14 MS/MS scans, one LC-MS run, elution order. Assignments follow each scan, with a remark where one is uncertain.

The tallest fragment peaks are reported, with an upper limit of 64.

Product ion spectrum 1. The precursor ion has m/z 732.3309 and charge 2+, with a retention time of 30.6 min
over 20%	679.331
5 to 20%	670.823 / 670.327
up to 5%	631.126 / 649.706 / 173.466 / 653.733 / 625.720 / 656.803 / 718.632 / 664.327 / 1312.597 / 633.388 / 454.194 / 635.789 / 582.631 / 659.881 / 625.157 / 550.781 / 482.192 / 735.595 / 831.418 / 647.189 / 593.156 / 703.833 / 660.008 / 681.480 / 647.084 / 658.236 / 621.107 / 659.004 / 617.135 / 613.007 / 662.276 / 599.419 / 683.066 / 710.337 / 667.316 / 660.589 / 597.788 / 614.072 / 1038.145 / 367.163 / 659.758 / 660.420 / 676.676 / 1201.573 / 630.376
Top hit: not identified

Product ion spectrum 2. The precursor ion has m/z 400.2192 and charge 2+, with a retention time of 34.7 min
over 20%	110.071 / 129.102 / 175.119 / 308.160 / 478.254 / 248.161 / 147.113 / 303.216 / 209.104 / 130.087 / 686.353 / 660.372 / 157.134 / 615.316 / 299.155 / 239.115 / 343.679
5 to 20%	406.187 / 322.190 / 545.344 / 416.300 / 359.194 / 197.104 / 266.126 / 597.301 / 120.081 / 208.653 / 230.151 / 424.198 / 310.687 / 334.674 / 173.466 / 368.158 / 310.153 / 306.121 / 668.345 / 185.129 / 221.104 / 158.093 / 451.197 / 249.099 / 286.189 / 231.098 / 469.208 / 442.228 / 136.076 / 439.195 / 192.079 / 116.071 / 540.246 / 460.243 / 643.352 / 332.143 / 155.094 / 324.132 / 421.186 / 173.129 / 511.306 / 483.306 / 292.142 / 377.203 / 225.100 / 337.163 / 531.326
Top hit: IAHTETK, confident, 99%
Bonds covered: 6 of 6
Protein: Disco-interacting protein 2 homolog A (DIP2A, Q14689)
Assignments: {"110.071": "H immonium", "129.102": "y1-H2O", "308.160": "y5++", "478.254": "y4", "248.161": "y2", "147.113": "y1", "209.104": "internal-AH", "130.087": "y1-NH3", "686.353": "y6", "157.134": "a2", "615.316": "y5", "299.155": "y5-H2O++", "239.115": "internal-HT", "343.679": "y6++", "322.190": "b3", "359.194": "y3-H2O", "597.301": "y5-H2O", "230.151": "y2-H2O", "334.674": "y6-H2O++", "368.158": "internal-HTE", "310.153": "internal-AHT", "668.345": "y6-H2O", "185.129": "b2", "221.104": "internal-HT-H2O", "231.098": "internal-TE", "469.208": "internal-HTET", "439.195": "internal-AHTE", "460.243": "y4-H2O", "292.142": "internal-AHT-H2O", "377.203": "y3"}

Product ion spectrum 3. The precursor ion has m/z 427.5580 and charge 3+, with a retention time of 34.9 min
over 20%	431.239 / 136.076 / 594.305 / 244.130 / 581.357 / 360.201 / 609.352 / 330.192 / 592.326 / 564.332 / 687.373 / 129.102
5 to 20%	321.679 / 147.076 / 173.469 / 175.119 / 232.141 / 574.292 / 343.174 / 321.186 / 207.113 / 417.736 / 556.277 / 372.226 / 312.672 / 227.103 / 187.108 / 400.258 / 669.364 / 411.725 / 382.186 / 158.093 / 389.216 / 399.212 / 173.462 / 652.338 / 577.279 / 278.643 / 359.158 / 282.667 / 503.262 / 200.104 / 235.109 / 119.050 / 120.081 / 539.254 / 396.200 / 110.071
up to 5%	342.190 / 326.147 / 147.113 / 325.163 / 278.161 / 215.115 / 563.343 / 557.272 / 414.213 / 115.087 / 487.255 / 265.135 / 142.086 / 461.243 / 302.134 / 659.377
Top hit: KGK[+58.0055]DSLYAQGR, tentative, 40%; alternatively K[+58.0055]GKDSLYAQGR, doubtful, 30%
Assignments (first sequence): {"431.239": "y4", "136.076": "Y immonium", "594.305": "y5", "244.130": "b4++", "360.201": "y3", "687.373": "b6", "175.119": "y1", "232.141": "y2", "574.292": "b5", "343.174": "y3-NH3", "207.113": "internal-YA-CO", "556.277": "b5-H2O", "372.226": "b3", "669.364": "b6-H2O", "158.093": "y1-NH3", "577.279": "y5-NH3", "278.643": "b5-H2O++", "359.158": "internal-GK[+58.0055]D", "200.104": "internal-AQ", "235.109": "internal-YA", "342.190": "y3-H2O", "215.115": "y2-NH3", "414.213": "y4-NH3", "487.255": "b4", "461.243": "b8++", "302.134": "internal-K[+58.0055]D", "659.377": "a6"}

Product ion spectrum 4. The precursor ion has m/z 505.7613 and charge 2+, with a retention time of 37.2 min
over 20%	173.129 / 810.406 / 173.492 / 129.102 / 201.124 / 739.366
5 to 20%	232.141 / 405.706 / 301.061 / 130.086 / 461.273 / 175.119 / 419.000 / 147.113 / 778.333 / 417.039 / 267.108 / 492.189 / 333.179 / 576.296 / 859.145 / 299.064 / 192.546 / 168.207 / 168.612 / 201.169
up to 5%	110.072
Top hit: SIAYDKGEK, confident, 99%
Bonds covered: 6 of 8
Protein: Alpha-adducin (ADD1, P35611)
Assignments: {"173.129": "a2", "810.406": "y7", "129.102": "y1-H2O", "201.124": "b2", "739.366": "y6", "405.706": "y7++", "130.086": "y1-NH3", "461.273": "y4", "147.113": "y1", "333.179": "y3", "576.296": "y5"}

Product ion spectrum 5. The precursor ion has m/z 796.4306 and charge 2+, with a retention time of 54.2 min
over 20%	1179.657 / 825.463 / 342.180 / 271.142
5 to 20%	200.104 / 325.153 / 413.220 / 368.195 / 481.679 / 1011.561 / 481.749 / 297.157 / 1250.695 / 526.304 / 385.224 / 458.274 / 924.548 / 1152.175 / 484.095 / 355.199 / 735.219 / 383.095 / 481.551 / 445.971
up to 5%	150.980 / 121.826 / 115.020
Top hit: AQAAAPASVPAQAPK[+58.0055]R, tentative, 40%
Assignments: {"1179.657": "y11", "825.463": "y7", "342.180": "b4", "271.142": "b3", "200.104": "b2", "325.153": "b4-NH3", "413.220": "b5", "368.195": "internal-PAQA", "1011.561": "y9", "297.157": "internal-PAQ", "1250.695": "y12", "385.224": "a5", "458.274": "y3", "355.199": "internal-APK[+58.0055]"}

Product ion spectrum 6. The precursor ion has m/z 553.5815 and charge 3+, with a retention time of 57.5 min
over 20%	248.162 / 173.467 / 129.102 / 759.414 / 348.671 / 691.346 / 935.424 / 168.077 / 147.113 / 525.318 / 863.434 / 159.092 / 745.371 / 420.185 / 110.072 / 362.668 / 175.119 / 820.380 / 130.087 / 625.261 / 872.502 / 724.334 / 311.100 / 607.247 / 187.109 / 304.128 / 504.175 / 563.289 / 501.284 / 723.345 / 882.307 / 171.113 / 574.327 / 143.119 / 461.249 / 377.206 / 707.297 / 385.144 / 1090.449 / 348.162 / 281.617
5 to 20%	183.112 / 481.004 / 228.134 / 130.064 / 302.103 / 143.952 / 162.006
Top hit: HDGK[+58.0055]EVDEGAWETK, doubtful, 35%
Assignments: {"248.162": "y2", "129.102": "y1-H2O", "691.346": "y6", "935.424": "y8", "147.113": "y1", "159.092": "W immonium", "420.185": "b7++", "110.072": "H immonium", "362.668": "b6++", "820.380": "y7", "130.087": "y1-NH3", "625.261": "b5", "724.334": "b6", "607.247": "b5-H2O", "304.128": "b5-H2O++", "563.289": "y4", "377.206": "y3", "707.297": "b6-NH3", "302.103": "internal-DEG"}

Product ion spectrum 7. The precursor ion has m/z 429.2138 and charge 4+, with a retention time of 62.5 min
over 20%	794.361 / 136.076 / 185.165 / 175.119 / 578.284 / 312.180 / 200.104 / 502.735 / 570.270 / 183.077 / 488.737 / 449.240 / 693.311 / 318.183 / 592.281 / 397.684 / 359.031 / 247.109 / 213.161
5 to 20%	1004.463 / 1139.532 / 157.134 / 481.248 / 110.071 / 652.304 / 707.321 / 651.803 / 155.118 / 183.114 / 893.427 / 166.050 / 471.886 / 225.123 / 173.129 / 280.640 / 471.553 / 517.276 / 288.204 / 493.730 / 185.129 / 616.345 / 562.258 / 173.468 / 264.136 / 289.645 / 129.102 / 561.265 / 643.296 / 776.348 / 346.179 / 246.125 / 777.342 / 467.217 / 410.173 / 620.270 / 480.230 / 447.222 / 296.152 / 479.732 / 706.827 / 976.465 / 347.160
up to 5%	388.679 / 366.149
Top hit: VLAQYYT[-18.0106]VTDEHHR, fairly confident, 90%
Bonds covered: 11 of 13
Protein: Cell growth-regulating nucleolar protein (LYAR, Q9NX58)
Assignments: {"794.361": "y6", "136.076": "Y immonium", "185.165": "a2", "175.119": "y1", "578.284": "y4", "312.180": "y2", "200.104": "internal-AQ", "570.270": "y9++", "488.737": "y8++", "449.240": "y3", "693.311": "y5", "397.684": "y6++", "247.109": "internal-YT[-18.0106]", "213.161": "b2", "1139.532": "y9", "157.134": "internal-LA-CO", "110.071": "H immonium", "652.304": "y10++ iso1", "707.321": "y11-NH3++", "651.803": "y10++", "155.118": "internal-T[-18.0106]V-CO", "183.114": "internal-T[-18.0106]V", "893.427": "y7", "225.123": "y3++", "280.640": "y4-H2O++", "185.129": "internal-LA", "289.645": "y4++", "561.265": "y9-H2O++", "643.296": "y10-NH3++", "776.348": "y6-H2O", "346.179": "internal-YT[-18.0106]V", "777.342": "y6-NH3", "410.173": "internal-YYT[-18.0106]", "480.230": "y8-H2O++ iso1", "447.222": "y7++", "479.732": "y8-H2O++", "706.827": "y11-H2O++", "976.465": "y8", "347.160": "y5++", "388.679": "y6-H2O++"}

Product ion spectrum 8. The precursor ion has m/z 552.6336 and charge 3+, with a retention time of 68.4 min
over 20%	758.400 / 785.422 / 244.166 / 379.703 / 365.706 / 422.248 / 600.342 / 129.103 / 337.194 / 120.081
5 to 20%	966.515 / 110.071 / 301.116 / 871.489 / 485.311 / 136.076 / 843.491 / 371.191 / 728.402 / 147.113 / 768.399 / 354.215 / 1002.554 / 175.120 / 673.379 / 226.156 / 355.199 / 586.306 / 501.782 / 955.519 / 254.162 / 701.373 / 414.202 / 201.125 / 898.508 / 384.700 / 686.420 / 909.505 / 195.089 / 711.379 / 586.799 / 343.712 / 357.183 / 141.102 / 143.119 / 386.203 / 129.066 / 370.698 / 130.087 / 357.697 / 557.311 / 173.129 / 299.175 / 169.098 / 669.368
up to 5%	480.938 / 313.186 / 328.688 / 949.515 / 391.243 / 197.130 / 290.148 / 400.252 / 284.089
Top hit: RPK[+58.0055]NFGIGQDIQPK, leaning, 70%
Assignments: {"758.400": "b6", "785.422": "y7", "244.166": "y2", "379.703": "b6++", "422.248": "b3-H2O", "600.342": "y5", "129.103": "y1-H2O", "120.081": "F immonium", "301.116": "internal-GQD", "871.489": "b7", "485.311": "y4", "843.491": "a7", "371.191": "b6-NH3++", "728.402": "y6", "147.113": "y1", "768.399": "y7-NH3", "354.215": "y3-H2O", "673.379": "a5", "226.156": "y2-H2O", "355.199": "y3-NH3", "586.306": "b10++", "955.519": "y9", "254.162": "b2", "701.373": "b5", "414.202": "internal-IGQD", "898.508": "y8", "384.700": "y7-NH3++", "711.379": "y6-NH3", "370.698": "b6-H2O++", "130.087": "y1-NH3", "299.175": "internal-IGQ"}

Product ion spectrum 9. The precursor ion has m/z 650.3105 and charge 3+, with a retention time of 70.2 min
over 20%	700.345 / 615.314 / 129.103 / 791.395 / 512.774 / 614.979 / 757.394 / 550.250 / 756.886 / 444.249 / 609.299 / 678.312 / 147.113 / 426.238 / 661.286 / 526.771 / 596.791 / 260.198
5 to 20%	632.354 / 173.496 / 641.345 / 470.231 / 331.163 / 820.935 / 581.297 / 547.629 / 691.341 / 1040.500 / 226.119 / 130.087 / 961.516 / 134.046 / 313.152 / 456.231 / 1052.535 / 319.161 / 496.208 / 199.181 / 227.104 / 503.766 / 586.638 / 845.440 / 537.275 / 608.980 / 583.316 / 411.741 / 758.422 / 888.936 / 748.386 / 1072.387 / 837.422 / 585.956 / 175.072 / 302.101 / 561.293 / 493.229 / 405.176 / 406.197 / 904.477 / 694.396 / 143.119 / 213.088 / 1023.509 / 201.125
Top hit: unidentified

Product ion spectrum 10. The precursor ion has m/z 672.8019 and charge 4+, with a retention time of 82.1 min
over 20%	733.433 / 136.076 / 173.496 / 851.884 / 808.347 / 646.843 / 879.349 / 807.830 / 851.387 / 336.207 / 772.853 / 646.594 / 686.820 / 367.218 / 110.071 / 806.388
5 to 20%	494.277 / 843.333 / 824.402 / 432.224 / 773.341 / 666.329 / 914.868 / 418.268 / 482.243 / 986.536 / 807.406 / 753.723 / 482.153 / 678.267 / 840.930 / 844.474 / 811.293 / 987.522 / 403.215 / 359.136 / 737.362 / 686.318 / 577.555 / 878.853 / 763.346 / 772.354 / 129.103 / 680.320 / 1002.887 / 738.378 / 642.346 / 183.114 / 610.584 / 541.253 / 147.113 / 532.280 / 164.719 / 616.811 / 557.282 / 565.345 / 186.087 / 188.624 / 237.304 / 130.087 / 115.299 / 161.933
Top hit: VVHASGDASYSAGDSGDAAAQPAFTGIK and a calcium ion in place of two protons (+37.947 Da), position not fixed by the fragments, fairly confident, 90%
Protein: Band 4.1-like protein 3 (EPB41L3, Q9Y2J2)
Assignments: {"733.433": "y7", "136.076": "Y immonium", "851.884": "y18++ iso1", "851.387": "y18++", "336.207": "b3", "367.218": "y7++", "110.071": "H immonium", "806.388": "b9-H2O", "494.277": "b5", "843.333": "b18++", "824.402": "b9", "666.329": "b7", "418.268": "y4", "986.536": "y10-NH3", "678.267": "b14++", "844.474": "y8-NH3", "737.362": "b8", "878.853": "b19++", "763.346": "y16-H2O++", "772.354": "y16++", "129.103": "y1-H2O", "147.113": "y1", "565.345": "y5", "130.087": "y1-NH3"}

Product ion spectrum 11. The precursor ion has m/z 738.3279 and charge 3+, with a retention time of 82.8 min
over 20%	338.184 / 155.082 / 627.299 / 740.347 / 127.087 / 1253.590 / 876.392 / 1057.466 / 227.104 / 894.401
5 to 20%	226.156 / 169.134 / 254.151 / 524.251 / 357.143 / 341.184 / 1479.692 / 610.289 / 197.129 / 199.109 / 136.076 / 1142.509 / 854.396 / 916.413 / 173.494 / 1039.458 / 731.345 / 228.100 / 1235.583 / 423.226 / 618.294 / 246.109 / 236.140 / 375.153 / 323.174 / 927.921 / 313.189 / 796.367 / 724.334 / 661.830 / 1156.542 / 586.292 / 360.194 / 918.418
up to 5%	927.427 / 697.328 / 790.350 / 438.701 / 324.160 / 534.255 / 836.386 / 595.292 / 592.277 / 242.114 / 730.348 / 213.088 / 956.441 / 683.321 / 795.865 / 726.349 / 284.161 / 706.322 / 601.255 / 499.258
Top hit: unidentified

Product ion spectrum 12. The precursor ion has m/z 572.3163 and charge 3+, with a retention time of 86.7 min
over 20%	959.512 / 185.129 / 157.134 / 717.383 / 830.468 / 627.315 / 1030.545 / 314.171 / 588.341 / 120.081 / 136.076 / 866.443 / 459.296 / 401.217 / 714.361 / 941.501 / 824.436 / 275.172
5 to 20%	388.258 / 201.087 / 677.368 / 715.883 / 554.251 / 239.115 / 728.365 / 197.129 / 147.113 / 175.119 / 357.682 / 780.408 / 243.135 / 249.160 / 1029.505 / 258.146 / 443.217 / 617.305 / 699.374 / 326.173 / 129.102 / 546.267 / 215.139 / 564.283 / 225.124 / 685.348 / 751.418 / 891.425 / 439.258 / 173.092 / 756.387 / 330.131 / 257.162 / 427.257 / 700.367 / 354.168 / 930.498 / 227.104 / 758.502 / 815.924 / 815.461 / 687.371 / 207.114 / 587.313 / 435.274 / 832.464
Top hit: ALLHPLLQDPAEQNR, doubtful, 35%
Assignments: {"185.129": "b2", "157.134": "a2", "714.361": "y6", "175.119": "y1", "357.682": "y6++", "617.305": "y5", "546.267": "y4", "700.367": "y12-H2O++", "758.502": "b7", "435.274": "b4"}

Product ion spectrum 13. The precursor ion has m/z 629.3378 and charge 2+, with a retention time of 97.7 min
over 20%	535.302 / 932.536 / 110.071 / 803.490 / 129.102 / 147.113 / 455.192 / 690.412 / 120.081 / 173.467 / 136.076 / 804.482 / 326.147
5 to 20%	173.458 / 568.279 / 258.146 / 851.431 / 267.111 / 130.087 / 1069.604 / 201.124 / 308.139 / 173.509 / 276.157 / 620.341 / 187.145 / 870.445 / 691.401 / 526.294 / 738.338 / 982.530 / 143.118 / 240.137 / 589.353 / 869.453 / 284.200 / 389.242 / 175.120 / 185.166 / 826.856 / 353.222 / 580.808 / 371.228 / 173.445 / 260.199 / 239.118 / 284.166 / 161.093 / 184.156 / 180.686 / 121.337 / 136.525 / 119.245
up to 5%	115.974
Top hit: STHELTSLLEK, confident, 99%
Bonds covered: 8 of 10
Protein: Myosin phosphatase Rho-interacting protein (MPRIP, Q6WCQ1)
Assignments: {"535.302": "y9++", "932.536": "y8", "110.071": "H immonium", "803.490": "y7", "129.102": "y1-H2O", "147.113": "y1", "455.192": "b4", "690.412": "y6", "326.147": "b3", "568.279": "b5", "258.146": "y2-H2O", "851.431": "b8-H2O", "267.111": "internal-HE", "130.087": "y1-NH3", "1069.604": "y9", "201.124": "internal-SL", "308.139": "b3-H2O", "276.157": "y2", "620.341": "prec-H2O++", "526.294": "y9-H2O++", "738.338": "b7-H2O", "982.530": "b9", "589.353": "y5", "869.453": "b8", "389.242": "y3", "371.228": "y3-H2O", "239.118": "internal-TH", "161.093": "a2"}

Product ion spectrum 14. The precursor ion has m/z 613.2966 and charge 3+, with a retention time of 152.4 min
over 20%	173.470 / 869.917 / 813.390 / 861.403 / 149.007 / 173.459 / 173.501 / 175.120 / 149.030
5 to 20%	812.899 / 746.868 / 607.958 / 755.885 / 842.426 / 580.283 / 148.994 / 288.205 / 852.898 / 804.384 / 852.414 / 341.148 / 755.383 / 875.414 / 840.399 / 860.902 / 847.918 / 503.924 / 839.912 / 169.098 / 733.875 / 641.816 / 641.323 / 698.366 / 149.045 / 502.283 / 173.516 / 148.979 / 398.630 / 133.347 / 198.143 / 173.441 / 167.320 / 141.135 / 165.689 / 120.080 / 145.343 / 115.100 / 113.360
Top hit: VNDDIIVNWVNETLR plus a calcium ion in place of two protons (+37.947 Da), site not determined, doubtful, 35%; alternatively GLKHVTSNASDSESSYR, doubtful, 5%
Assignments (first sequence): {"869.917": "y14++", "861.403": "y14-NH3++", "175.120": "y1", "812.899": "y13++", "746.868": "y12-NH3++", "755.885": "y12++ iso1", "580.283": "y14+++", "288.205": "y2", "804.384": "y13-NH3++", "755.383": "y12++", "860.902": "y14-H2O++", "503.924": "y12+++", "641.323": "y10++"}

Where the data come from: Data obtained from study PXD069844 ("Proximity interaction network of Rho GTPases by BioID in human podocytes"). The sample analysed here came from Homo sapiens. Conditions of this sample: material: immortalized podocytes, streptavidin pulldown; treatment: BioID bait Rac1; genotype: wild type. Proteins were proteolysed with trypsin. Instrument of acquisition: Orbitrap Fusion.